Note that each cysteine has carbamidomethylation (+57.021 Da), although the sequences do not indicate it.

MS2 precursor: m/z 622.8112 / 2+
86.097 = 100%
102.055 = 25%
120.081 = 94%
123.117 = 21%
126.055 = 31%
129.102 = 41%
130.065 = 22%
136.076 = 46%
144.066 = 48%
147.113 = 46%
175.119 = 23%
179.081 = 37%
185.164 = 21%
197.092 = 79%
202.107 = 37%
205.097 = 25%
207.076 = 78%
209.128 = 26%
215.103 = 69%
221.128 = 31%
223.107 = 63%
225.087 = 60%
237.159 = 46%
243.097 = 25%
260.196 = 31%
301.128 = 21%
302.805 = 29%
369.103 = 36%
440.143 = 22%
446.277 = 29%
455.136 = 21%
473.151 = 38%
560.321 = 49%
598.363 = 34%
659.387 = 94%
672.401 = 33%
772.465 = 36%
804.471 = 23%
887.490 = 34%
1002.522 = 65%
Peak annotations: 147.113 [y1+], 260.196 [y2+], 446.277 [y3+], 560.321 [y4+], 659.387 [y5+], 772.465 [y6+], 887.490 [y7+], 1002.522 [y8+], 243.097 [b2+], 473.151 [b4+], 129.102 [y1-H2O+], 225.087 [b2-H2O+], 455.136 [b4-H2O+], 144.066 [a1+], 215.103 [a2+], 301.128 [internal-NW], 86.097 [imm. L/I], 102.055 [imm. E]
Peptide call: [Acetyl]-EADDIVNWLK
Estimated confidence: medium
Precursor neutral mass: 1243.608 Da

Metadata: The biological source of the sample is Mus musculus. Experimental condition: strain: C57BL/6; material: jejunum enterocytes. Enzyme used for proteolysis: trypsin. Precursor fragmentation: HCD.